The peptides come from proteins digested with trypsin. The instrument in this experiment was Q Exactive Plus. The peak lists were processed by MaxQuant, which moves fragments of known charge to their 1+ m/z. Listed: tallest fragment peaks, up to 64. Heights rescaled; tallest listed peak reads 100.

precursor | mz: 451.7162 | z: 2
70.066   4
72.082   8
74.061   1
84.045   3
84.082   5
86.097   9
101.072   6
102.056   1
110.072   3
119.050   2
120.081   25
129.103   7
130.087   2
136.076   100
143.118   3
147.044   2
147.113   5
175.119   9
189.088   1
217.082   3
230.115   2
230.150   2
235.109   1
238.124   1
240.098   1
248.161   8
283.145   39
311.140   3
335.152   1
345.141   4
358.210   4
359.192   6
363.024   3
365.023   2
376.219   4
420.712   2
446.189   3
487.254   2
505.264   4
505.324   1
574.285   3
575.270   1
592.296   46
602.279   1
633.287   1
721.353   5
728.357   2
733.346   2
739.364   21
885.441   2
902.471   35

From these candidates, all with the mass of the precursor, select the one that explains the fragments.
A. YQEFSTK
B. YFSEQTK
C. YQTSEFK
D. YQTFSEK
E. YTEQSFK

Answer: B (YFSEQTK). Ion types: b and y; matched: 3 for A, 7 for B, 2 for C, 2 for D and 2 for E.

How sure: confident
Peak assignments: 147.11 y1 | 248.16 y2 | 376.22 y3 | 505.26 y4 | 592.30 y5 | 739.36 y6 | 311.14 b2 | 129.10 y1-18 | 130.09 y1-17 | 230.15 y2-18 | 358.21 y3-18 | 359.19 y3-17 | 487.25 y4-18 | 574.29 y5-18 | 575.27 y5-17 | 721.35 y6-18 | 283.15 a2 | 189.09 int(SE-28) | 217.08 int(SE) | 230.12 int(QT) | 235.11 int(FS) | 345.14 int(SEQ) | 446.19 int(SEQT) | 74.06 immonium T | 84.05 immonium E-18 | 84.08 immonium K-17 | 101.07 immonium Q | 102.06 immonium E | 120.08 immonium F | 136.08 immonium Y